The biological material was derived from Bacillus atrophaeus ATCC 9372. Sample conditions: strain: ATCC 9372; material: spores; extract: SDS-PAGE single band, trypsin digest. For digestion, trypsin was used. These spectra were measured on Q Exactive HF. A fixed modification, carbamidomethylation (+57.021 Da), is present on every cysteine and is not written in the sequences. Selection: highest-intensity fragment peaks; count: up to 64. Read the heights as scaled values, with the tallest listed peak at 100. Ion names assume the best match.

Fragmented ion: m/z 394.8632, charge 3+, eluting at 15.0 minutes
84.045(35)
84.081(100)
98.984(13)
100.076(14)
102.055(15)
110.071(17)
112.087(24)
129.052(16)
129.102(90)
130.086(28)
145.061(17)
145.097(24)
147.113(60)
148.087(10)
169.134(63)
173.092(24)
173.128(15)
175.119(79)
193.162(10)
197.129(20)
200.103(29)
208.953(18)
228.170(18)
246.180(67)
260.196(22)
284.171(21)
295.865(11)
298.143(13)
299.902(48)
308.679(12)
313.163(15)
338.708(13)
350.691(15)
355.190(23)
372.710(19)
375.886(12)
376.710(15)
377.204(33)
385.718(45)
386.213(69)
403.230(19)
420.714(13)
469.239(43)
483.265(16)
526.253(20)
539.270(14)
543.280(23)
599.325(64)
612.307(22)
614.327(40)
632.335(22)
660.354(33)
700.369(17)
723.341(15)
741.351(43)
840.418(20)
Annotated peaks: E-H2O immonium = 84.045 | K-NH3 immonium = 84.081 | E immonium = 102.055 | H immonium = 110.071 | y_1-H2O = 129.102 | y_1-NH3 = 130.086 | b_2 = 145.061 | y_1 = 147.113 | y_2 = 284.171 | y_5-NH3 2+ = 298.143 | y_8 3+ = 313.163 | y_7 2+ = 420.714 | y_8 2+ = 469.239 | y_4 = 483.265 | int PVEEA = 526.253 | y_10-H2O 2+ = 539.270 | y_5 = 612.307 | y_6-H2O = 723.341 | y_6 = 741.351 | y_7 = 840.418
Ranking:
1. SGTPVEEAQHK: 99%
Chemical formula: C49H79N15O19; Theoretical neutral mass: 1181.5677 Da; Matched intensity: 38%; Source protein: Diadenylate cyclase (dacA, A0ABN3ZLC7); Residues: 101-111; Protein's organism: Bacillus atrophaeus